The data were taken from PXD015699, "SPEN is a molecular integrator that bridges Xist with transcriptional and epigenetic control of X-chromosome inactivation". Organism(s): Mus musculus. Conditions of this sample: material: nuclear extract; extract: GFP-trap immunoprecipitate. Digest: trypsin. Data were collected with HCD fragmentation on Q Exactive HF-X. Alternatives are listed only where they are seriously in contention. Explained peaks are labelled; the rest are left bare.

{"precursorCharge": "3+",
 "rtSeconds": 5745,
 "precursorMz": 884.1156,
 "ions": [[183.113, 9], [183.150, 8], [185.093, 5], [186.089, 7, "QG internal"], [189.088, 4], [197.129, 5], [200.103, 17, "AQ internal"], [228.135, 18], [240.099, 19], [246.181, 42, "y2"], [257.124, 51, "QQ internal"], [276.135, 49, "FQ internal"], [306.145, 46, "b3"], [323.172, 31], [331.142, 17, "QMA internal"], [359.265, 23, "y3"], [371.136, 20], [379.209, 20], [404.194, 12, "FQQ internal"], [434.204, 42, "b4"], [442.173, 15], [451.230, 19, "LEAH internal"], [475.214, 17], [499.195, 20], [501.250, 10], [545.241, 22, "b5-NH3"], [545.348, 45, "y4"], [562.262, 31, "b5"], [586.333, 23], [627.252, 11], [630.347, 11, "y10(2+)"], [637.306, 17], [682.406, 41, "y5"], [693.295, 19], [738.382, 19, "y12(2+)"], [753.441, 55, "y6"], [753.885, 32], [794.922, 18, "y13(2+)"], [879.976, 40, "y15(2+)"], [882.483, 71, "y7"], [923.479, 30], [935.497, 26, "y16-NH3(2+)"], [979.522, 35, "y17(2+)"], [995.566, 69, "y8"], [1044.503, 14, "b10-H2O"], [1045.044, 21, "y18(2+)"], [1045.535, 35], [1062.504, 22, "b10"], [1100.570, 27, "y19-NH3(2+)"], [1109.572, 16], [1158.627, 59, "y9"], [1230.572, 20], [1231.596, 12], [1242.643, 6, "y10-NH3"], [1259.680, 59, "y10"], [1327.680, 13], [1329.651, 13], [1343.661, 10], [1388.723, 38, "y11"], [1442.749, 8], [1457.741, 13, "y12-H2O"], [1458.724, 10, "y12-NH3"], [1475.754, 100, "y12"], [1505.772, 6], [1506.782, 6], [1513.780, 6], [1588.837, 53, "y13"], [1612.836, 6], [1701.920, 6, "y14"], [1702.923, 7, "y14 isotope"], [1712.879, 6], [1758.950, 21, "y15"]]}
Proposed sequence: TGFQQMAQGLLSETYLEAHWIVK (firm)
Mods: none; Calculated mass: 2649.3261 Da; Mass error: -0.4 ppm; Share of listed intensity explained: 72%; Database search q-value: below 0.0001; Source protein: DNA replication licensing factor MCM7 (Mcm7, Q61881); Measured neutral mass: 2649.325 Da; Order not fixed by the main ion series: T1-F3, A7-Q8, V22-K23